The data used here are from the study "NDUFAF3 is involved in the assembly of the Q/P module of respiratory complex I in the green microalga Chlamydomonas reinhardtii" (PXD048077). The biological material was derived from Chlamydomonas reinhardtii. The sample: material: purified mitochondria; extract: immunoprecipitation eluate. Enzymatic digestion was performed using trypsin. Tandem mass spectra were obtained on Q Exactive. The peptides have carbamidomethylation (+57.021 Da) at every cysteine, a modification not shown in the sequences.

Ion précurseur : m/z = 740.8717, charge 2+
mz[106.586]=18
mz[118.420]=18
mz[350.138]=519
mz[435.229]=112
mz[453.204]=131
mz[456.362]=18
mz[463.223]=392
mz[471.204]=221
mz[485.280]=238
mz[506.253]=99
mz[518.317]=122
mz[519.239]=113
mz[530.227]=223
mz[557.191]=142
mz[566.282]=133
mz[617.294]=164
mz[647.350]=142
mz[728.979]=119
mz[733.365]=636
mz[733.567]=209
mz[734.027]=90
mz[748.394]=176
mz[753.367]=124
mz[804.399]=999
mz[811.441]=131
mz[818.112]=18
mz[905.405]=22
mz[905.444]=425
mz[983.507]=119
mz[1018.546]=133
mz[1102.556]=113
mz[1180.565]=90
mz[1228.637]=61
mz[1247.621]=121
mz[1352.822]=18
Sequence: YADLLTAWETAAR (90%)
Molecular formula: C67H101N17O21; Matched intensity: 54%; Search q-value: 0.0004; Taxon: Chlamydomonas reinhardtii
Peak labels: 733.365 -> y6, 804.399 -> y7 +A, 905.444 -> y8 +T, 1018.546 -> y9 +L, 350.138 -> b3 +YAD, 463.223 -> b4 +L, 748.394 -> b7 +LTA, 1228.637 -> y11-H2O, 435.229 -> a4